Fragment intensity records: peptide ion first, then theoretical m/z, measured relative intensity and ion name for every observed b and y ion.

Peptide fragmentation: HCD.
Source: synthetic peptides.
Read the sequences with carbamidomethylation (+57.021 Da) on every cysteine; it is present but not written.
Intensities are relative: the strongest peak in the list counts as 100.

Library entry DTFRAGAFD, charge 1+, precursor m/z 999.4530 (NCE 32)
m/z: 217.082 | I: 3 <b2>
m/z: 281.113 | I: 5 <y2>
m/z: 480.209 | I: 4 <y5>
m/z: 520.251 | I: 17 <b4>
m/z: 591.289 | I: 4 <b5>
m/z: 636.310 | I: 4 <y6>
m/z: 648.310 | I: 4 <b6>
m/z: 719.347 | I: 7 <b7>
m/z: 783.378 | I: 4 <y7>
m/z: 866.416 | I: 22 <b8>
m/z: 884.426 | I: 100 <y8>

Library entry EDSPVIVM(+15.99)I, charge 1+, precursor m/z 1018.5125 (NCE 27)
m/z: 279.137 | I: 80 <y2>
m/z: 332.109 | I: 11 <b3>
m/z: 378.206 | I: 81 <y3>
m/z: 429.162 | I: 12 <b4>
m/z: 491.290 | I: 59 <y4>
m/z: 528.230 | I: 99 <b5>
m/z: 641.314 | I: 100 <b6>
m/z: 687.411 | I: 72 <y6>
m/z: 740.383 | I: 93 <b7>
m/z: 774.443 | I: 6 <y7>
m/z: 887.418 | I: 30 <b8>

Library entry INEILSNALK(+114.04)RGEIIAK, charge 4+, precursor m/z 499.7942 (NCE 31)
m/z: 147.113 | I: 20 <y1>
m/z: 218.150 | I: 16 <y2>
m/z: 228.134 | I: 16 <b2>
m/z: 331.234 | I: 7 <y3>
m/z: 357.177 | I: 36 <b3>
m/z: 393.745 | I: 5 <y7^2>
m/z: 444.318 | I: 5 <y4>
m/z: 470.261 | I: 15 <b4>
m/z: 471.944 | I: 5 <y12^3>
m/z: 514.814 | I: 15 <y8^2>
m/z: 571.356 | I: 27 <y9^2>
m/z: 606.875 | I: 31 <y10^2>
m/z: 663.896 | I: 41 <y11^2>
m/z: 707.412 | I: 100 <y12^2>
m/z: 763.954 | I: 74 <y13^2>
m/z: 820.496 | I: 30 <y14^2>
m/z: 890.010 | I: 7 <b15^2>

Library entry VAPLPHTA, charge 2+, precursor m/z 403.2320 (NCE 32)
m/z: 171.113 | I: 25 <b2>
m/z: 191.103 | I: 10 <y2>
m/z: 318.179 | I: 29 <y6^2>
m/z: 328.162 | I: 28 <y3>
m/z: 425.214 | I: 100 <y4>
m/z: 538.298 | I: 15 <y5>
m/z: 635.351 | I: 15 <y6>
m/z: 706.388 | I: 3 <y7>

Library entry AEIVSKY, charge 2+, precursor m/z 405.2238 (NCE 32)
m/z: 182.081 | I: 18 <y1>
m/z: 201.087 | I: 100 <b2>
m/z: 305.184 | I: 3 <y5^2>
m/z: 310.176 | I: 60 <y2>
m/z: 314.171 | I: 10 <b3>
m/z: 397.208 | I: 100 <y3>
m/z: 496.277 | I: 55 <y4>
m/z: 609.361 | I: 39 <y5>
m/z: 738.403 | I: 5 <y6>